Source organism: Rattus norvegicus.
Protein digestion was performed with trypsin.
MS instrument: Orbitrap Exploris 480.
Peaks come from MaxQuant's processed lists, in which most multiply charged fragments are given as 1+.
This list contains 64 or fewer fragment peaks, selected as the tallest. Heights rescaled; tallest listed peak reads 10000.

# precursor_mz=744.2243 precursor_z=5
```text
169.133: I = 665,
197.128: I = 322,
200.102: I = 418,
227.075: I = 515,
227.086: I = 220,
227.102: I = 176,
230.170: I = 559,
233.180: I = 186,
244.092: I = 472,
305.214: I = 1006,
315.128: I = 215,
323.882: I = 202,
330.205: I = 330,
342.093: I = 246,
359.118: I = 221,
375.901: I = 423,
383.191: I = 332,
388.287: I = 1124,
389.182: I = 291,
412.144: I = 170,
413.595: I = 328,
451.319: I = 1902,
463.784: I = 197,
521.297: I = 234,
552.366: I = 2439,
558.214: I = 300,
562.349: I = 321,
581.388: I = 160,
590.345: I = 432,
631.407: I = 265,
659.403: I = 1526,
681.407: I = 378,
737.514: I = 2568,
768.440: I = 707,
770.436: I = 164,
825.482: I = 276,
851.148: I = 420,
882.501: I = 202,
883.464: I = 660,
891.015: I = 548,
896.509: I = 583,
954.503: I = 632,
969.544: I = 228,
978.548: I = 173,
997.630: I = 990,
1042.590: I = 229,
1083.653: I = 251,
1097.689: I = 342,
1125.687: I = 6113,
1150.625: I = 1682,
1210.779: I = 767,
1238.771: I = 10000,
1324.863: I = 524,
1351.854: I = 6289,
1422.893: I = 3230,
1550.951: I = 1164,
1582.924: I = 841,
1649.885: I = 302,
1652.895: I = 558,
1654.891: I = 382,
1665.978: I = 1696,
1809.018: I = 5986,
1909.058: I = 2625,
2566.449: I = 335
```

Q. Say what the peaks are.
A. 451.319 [y1 +K(tmtpro)], 552.366 [y2 +T], 681.407 [y3 +E], 768.440 [y4 +S], 883.464 [y5 +D], 954.503 [y6 +A], 1150.625 [y8 +PV], 1582.924 [y9 +K(tmtpro)], 1809.018 [y11 +PE], 737.514 [b1 +(tmtpro)-K(tmtpro)], 997.630 [b3 +PY], 1125.687 [b4 +Q], 1238.771 [b5 +L], 1351.854 [b6 +I], 1422.893 [b7 +A], 1550.951 [b8 +Q], 1665.978 [b9 +D], 1909.058 [b11 +NE], 1097.689 [a4], 1210.779 [a5], 169.133 [internal PV-CO], 197.128 [internal PV], 200.102 [internal AQ], 227.102 [internal EP], 244.092 [internal QD], 315.128 [internal AQD], 359.118 [internal DNE], 383.191 [internal PVAD], 389.182 [internal PYQ], 562.349 [internal EK(tmtpro)], 659.403 [internal PEK(tmtpro)], 305.214 [whole tag]

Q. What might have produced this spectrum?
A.
1) (tmtpro)-K(tmtpro)PYQLIAQDNEPEK(tmtpro)PVADSETK(tmtpro) 99%

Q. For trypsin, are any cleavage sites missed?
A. No.